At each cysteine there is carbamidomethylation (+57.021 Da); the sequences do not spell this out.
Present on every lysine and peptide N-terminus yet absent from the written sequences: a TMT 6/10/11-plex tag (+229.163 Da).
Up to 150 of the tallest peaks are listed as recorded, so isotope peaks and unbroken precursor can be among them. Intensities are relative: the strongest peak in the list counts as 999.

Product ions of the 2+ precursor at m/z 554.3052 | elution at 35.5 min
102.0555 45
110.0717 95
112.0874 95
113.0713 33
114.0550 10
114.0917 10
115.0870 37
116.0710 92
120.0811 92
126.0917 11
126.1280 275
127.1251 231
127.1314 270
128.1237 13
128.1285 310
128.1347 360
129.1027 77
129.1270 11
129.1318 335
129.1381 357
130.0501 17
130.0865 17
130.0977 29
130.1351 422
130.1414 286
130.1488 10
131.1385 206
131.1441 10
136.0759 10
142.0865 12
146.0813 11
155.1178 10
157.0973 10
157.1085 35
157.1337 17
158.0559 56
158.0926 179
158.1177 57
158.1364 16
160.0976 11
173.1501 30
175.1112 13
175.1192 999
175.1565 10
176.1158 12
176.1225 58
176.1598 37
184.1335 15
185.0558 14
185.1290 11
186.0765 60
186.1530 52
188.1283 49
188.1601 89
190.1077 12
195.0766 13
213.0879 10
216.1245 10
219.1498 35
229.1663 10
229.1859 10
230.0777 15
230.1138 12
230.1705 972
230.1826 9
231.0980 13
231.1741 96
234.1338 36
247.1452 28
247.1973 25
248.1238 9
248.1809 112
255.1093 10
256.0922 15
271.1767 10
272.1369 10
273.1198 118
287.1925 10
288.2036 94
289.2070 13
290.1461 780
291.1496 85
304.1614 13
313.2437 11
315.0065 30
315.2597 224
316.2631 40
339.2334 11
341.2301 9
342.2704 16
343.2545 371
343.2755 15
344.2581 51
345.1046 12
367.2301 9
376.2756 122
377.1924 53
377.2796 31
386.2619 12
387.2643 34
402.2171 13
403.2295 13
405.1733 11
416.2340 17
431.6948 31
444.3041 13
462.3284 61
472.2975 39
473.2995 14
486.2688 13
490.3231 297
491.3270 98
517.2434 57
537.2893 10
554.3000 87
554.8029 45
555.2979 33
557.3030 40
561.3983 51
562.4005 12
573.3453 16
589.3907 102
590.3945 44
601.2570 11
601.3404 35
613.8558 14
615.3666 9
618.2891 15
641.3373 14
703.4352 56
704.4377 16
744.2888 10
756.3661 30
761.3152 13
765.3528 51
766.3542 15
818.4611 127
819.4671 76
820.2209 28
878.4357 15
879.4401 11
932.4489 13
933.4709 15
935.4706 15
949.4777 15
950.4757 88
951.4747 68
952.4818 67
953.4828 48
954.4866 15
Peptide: IFVNDDR - confident, 99%
PTMs: only the fixed ones
Explained intensity: 76%
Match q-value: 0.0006
From protein: Interleukin enhancer-binding factor 3 (Ilf3, Q9Z1X4)
Taxon: Mus musculus
Measured neutral mass: 1106.596 Da
Order not fixed by the main ion series: none
Ion assignments:
y1 +R 175.12
y2 +D 290.15
y3 +D 405.17
y5 +VN 618.29
y6 +F 765.35
b1 +I 343.25
b2 +F 490.32
b3 +V 589.39
b4 +N 703.44
b5 +D 818.46
y1-H2O 157.11
y1-NH3 158.09
y2-H2O 272.14
y2-NH3 273.12
y5-NH3 601.26
a1 315.26
a2 462.33
a3 561.40
parent++ 554.30
int(FV-CO) 219.15
int(ND) 230.08
int(FV) 247.15
int(NDD) 345.10
immonium R-NH3 112.09
immonium F 120.08
tag ion 230.17
reporter ion 126.13
reporter ion 127.13
reporter ion 127.13
reporter ion 128.12
reporter ion 128.13
reporter ion 128.13
reporter ion 129.13
reporter ion 129.13
reporter ion 129.14
reporter ion 130.14
reporter ion 130.14
reporter ion 130.15
reporter ion 131.14
reporter ion 131.14
y1 isotope 176.12
tag ion isotope 231.17
y2 isotope 291.15
a1 isotope 316.26
b1 isotope 344.26
b2 isotope 491.33
parent++ isotope 554.80
a3 isotope 562.40
b3 isotope 590.39
b4 isotope 704.44
y6 isotope 766.35
b5 isotope 819.47

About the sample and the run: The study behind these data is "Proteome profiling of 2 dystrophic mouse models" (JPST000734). The sample material stems from Mus musculus. Sample conditions: strain: C57BL/6 background; material: tibialis anterior muscle; health: mixed: healthy and Duchenne muscular dystrophy models; time: 80 weeks of age; multiplexed genotypes: wild type, mdx, mdx52 (3 mice each); fraction: IEF fraction 32. The proteins underwent trypsin digestion. Acquisition: HCD on Q Exactive.